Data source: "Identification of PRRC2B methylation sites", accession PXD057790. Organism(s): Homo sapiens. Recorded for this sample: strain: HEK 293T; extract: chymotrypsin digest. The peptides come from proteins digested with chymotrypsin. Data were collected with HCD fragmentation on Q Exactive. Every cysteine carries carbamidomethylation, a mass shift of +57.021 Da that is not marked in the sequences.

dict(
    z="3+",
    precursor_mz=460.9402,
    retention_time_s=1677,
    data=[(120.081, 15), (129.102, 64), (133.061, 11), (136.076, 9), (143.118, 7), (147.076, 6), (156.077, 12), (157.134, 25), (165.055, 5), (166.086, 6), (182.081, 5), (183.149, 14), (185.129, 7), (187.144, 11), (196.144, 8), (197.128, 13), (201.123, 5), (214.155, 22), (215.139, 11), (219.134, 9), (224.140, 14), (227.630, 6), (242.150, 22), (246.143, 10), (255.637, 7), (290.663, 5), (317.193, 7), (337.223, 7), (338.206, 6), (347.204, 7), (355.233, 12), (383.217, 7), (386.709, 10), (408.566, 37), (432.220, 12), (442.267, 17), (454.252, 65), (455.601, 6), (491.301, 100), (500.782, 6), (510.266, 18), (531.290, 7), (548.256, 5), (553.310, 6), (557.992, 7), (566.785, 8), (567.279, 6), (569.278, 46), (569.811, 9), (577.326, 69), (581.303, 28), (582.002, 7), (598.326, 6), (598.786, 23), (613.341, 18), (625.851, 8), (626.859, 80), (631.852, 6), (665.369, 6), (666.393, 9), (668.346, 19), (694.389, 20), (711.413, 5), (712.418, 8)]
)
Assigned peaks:
  491.30 y9(2+)
  626.86 y12(2+)
  577.33 y11(2+)
  613.34 y6
  246.14 y2
  147.08 y1
Call: KVGDLRVPGGRVQ
Reliability: 0.99
Modifications: none
Formula: C59H105N21O17
Calculated monoisotopic mass: 1379.7997 Da
Share of listed intensity explained: 27%
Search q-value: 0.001
Protein match: tRNA (34-2'-O)-methyltransferase regulator WDR6 (WDR6, Q9NNW5)
Location: 237-249
Precursor neutral mass: 1379.799 Da
Order taken from the database: G3-D4, L5-V7, P8-R11